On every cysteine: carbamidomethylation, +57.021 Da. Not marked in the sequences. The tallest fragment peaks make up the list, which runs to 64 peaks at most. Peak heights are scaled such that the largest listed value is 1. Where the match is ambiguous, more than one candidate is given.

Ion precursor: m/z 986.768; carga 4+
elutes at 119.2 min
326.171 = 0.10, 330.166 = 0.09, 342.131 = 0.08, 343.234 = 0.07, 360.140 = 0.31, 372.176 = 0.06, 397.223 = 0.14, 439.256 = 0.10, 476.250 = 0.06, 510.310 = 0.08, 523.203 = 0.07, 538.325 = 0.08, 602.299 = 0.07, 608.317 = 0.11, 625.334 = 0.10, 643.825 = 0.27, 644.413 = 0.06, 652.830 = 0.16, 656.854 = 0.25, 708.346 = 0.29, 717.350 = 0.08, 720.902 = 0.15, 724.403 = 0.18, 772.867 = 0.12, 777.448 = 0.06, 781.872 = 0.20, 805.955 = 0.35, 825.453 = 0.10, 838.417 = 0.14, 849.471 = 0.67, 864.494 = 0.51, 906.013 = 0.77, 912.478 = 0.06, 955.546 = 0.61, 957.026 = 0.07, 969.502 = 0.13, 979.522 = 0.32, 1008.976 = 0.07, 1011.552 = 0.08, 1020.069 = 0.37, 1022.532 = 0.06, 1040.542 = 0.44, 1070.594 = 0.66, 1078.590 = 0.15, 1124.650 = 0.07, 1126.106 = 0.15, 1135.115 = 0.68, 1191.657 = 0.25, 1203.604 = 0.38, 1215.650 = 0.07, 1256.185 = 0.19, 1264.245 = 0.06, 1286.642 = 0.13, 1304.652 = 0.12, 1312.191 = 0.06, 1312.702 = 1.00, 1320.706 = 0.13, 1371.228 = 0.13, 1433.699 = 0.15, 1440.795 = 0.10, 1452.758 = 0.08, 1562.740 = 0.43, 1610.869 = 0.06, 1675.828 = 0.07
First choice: PWLLDVTSGAYTEEIETEVISGLKPHVDGYGLTVVR (75%)
Measured neutral mass: 3943.043 Da
Annotation:
326.171 = 0.10 [unknown], 330.166 = 0.09 [int. TEV], 342.131 = 0.08 [int. TEE-H2O], 343.234 = 0.07 [unknown], 360.140 = 0.31 [int. TEE], 372.176 = 0.06 [int. EEI], 397.223 = 0.14 [b3], 439.256 = 0.10 [unknown], 476.250 = 0.06 [unknown], 510.310 = 0.08 [b4], 523.203 = 0.07 [int. YTEE], 538.325 = 0.08 [unknown], 602.299 = 0.07 [unknown], 608.317 = 0.11 [unknown], 625.334 = 0.10 [b5], 643.825 = 0.27 [unknown], 644.413 = 0.06 [y6], 652.830 = 0.16 [unknown], 656.854 = 0.25 [y12 2+], 708.346 = 0.29 [unknown], 717.350 = 0.08 [unknown], 720.902 = 0.15 [y13 2+], 724.403 = 0.18 [b6], 772.867 = 0.12 [unknown], 777.448 = 0.06 [y14 2+], 781.872 = 0.20 [unknown], 805.955 = 0.35 [y15 2+], 825.453 = 0.10 [b7], 838.417 = 0.14 [unknown], 849.471 = 0.67 [y16 2+], 864.494 = 0.51 [y8], 906.013 = 0.77 [y17 2+], 912.478 = 0.06 [b8], 955.546 = 0.61 [y18 2+], 957.026 = 0.07 [unknown], 969.502 = 0.13 [b9], 979.522 = 0.32 [y9], 1008.976 = 0.07 [unknown], 1011.552 = 0.08 [y19-NH3 2+], 1020.069 = 0.37 [y19 2+], 1022.532 = 0.06 [b10-H2O], 1040.542 = 0.44 [b10], 1070.594 = 0.66 [y20 2+], 1078.590 = 0.15 [y10], 1124.650 = 0.07 [unknown], 1126.106 = 0.15 [y21-H2O 2+], 1135.115 = 0.68 [y21 2+], 1191.657 = 0.25 [y22 2+], 1203.604 = 0.38 [b11], 1215.650 = 0.07 [y11], 1256.185 = 0.19 [y23 2+], 1264.245 = 0.06 [unknown], 1286.642 = 0.13 [b12-H2O], 1304.652 = 0.12 [b12], 1312.191 = 0.06 [y24-NH3 2+], 1312.702 = 1.00 [y12], 1320.706 = 0.13 [y24 2+], 1371.228 = 0.13 [y25 2+], 1433.699 = 0.15 [b13], 1440.795 = 0.10 [y13], 1452.758 = 0.08 [y26 2+], 1562.740 = 0.43 [b14], 1610.869 = 0.06 [unknown], 1675.828 = 0.07 [b15]

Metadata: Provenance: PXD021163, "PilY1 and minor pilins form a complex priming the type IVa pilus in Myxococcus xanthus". Sample species: Myxococcus xanthus DK 1622. Experimental condition: strain: DK1622 derivative. Peptides were produced with trypsin as the protease. The experiment used Q Exactive as its mass spectrometer.